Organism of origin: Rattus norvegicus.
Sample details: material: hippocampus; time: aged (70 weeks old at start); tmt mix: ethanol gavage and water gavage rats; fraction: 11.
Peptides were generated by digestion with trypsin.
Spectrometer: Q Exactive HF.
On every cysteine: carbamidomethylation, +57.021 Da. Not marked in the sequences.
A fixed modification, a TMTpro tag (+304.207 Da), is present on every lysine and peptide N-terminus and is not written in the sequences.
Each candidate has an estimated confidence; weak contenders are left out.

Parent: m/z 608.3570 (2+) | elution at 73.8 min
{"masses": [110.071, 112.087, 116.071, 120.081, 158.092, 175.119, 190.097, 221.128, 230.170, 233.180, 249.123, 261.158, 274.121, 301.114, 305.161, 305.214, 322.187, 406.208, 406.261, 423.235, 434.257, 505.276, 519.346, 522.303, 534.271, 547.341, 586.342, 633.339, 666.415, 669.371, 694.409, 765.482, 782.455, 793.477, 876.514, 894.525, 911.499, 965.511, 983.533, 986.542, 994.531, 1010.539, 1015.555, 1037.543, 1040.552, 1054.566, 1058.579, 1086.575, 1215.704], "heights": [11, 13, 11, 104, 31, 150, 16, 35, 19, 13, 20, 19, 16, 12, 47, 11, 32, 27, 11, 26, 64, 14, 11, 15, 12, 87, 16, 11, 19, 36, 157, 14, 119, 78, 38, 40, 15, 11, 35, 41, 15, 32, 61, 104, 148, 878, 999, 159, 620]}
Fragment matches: 1215.704: p; 694.409: b3; 175.119: y1; 782.455: y6; 120.081: immonium F; 547.341: b2; 793.477: b4; 434.257: b1; 305.161: y2-NH3; 894.525: b5; 876.514: b5-H2O; 669.371: y5; 322.187: y2; 158.092: y1-NH3; 406.208: y3-NH3; 423.235: y3; 666.415: a3; 522.303: y4; 765.482: a4; 505.276: y4-NH3; 112.087: immonium R-NH3; 305.214: tag ion; 519.346: a2; 406.261: a1
Proposed sequence: EIFVTFR
Match probability: 99%
PTMs: only the fixed ones
Chemical formula: C52[13C]7H91N11[15N]2O14
Theoretical neutral mass: 1214.6984 Da
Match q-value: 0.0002
Measured neutral mass: 1214.699 Da
Residues whose order the peaks leave open: none